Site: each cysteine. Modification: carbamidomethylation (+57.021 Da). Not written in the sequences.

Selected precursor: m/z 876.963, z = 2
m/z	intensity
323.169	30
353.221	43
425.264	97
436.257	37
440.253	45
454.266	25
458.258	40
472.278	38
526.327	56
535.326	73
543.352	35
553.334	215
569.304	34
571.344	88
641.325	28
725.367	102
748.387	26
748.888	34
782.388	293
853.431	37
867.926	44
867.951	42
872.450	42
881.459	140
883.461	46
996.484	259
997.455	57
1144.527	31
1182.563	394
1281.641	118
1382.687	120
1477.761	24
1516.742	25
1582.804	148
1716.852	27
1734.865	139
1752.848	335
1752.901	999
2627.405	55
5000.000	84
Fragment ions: 353.22 b4-H2O, 425.26 y3, 454.27 b5-H2O, 472.28 b5, 543.35 a6, 553.33 b6-H2O, 571.34 b6, 641.33 y11++, 725.37 y6, 748.39 y13++, 748.89 y13++ iso1, 782.39 y7, 867.95 parent-H2O++, 872.45 b8, 881.46 y8, 996.48 y9, 1182.56 y10, 1281.64 y11, 1382.69 y12, 1477.76 y13-H2O, 1582.80 y14, 1752.90 parent
Putative IDs:
1. GISLTVWDVGGQDHLR - secure, 99%
Monoisotopic mass: 1751.8955 Da
Precursor neutral mass: 1751.911 Da
Stretches of unproven order: G1-I2, G11-D13, H14-R16

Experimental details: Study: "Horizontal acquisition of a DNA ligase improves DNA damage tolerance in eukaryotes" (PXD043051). Organism(s): Adineta vaga. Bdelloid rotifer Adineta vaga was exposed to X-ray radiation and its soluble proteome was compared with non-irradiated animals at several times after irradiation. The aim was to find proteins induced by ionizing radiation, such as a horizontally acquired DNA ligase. Conditions of this sample: material: whole animal soluble protein extract. The proteins were cleaved with trypsin. Instrument = timsTOF Pro.